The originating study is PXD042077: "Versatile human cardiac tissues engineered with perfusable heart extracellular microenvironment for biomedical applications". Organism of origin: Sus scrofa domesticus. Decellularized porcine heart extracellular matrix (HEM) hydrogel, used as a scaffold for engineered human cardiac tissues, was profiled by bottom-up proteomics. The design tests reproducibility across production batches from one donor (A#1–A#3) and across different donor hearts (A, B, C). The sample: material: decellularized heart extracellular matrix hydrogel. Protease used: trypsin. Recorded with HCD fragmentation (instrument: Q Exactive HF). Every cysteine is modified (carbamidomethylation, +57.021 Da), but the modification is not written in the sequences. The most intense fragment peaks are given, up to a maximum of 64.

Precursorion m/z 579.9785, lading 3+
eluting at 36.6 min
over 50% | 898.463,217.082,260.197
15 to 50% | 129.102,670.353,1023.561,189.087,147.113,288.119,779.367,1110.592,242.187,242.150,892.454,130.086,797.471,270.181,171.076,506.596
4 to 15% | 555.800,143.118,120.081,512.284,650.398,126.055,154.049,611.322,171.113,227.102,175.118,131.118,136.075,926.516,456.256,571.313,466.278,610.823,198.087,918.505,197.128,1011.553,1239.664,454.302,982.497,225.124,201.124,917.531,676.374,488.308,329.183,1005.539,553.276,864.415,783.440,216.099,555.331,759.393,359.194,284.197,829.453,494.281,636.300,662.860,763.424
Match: SEAVLQSPEFAIYRK - almost certain, 99%
Theoretical neutral mass: 1736.9097 Da | Mass error: +2.3 ppm | Explained intensity: 44% | Backbone bonds with an ion: 10 of 14 | Observed mass: 1736.914 Da | Residues the ladder does not order: S1-E2, L5-Q6, A11-I12, Y13-R14
Fragment assignments: 217.08: b2, 129.10: y1-H2O, 1023.56: y8, 189.09: a2, 147.11: y1, 288.12: b3, 1110.59: y9, 130.09: y1-NH3, 797.47: y6, 555.80: y9++, 120.08: Imm-F, 512.28: y8++, 650.40: y5, 611.32: y10-NH3++, 136.08: Imm-Y, 926.52: y7, 466.28: y3, 610.82: y10-H2O++, 676.37: y11++, 329.18: int LQS, 284.20: int AVL